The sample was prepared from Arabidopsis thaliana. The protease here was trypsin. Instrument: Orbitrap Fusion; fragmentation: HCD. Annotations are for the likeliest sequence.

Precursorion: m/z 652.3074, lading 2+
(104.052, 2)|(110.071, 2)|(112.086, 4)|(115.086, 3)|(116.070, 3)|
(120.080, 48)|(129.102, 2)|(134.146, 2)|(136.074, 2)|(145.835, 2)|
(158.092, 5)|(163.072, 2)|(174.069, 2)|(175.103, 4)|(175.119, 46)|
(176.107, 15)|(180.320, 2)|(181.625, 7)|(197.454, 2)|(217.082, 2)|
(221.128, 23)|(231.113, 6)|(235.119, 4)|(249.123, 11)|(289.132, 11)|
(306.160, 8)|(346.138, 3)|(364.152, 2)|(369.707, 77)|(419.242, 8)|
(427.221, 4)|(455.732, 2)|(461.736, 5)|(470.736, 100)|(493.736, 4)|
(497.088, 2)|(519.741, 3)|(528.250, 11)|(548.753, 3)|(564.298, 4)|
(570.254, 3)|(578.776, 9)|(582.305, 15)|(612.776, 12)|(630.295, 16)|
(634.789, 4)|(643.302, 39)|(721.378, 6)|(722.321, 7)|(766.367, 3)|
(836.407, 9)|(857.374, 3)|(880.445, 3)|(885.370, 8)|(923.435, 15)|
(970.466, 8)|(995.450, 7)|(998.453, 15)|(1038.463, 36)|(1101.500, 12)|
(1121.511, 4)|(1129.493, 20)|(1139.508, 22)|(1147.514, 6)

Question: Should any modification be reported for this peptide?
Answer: The answer is no.

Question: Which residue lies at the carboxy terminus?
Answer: Arginine, i.e. R.

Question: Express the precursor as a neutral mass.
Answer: (m/z − 1.00728) × 2 = 1302.600 Da.

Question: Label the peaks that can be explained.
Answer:
104.052: imm M
112.086: imm R-NH3
120.080: imm F
136.074: imm Y
158.092: y1-NH3
175.119: y1
217.082: TD internal
221.128: a2
231.113: b2-H2O
249.123: b2
289.132: y2-NH3
306.160: y2
346.138: b3-H2O
364.152: b3
369.707: y5²⁺
419.242: y3
427.221: y6²⁺
461.736: y7-H2O²⁺
470.736: y7²⁺
519.741: y8-NH3²⁺
528.250: y8²⁺
564.298: y4-H2O
570.254: y9-NH3²⁺
578.776: y9²⁺
582.305: y4
643.302: precursor-H2O²⁺
721.378: y5-NH3
836.407: y6-NH3
857.374: a7
885.370: b7
923.435: y7-NH3
970.466: a8
998.453: b8
1038.463: y8-NH3
1101.500: a9
1129.493: b9
1139.508: y9-NH3

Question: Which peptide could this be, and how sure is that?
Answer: FTDSDRYIMR (confidence 99%)

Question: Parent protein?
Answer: Small ribosomal subunit protein eS28z/eS28y (RPS28A, Q9SR73), residues 30 to 39; the same sequence is also encoded elsewhere (other genes: 4).

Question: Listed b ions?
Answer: b2, b3, b7, b8 and b9.

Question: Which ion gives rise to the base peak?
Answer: Peak at m/z 470.736, assigned y7²⁺: the last 7 residues (SDRYIMR), charge 2+.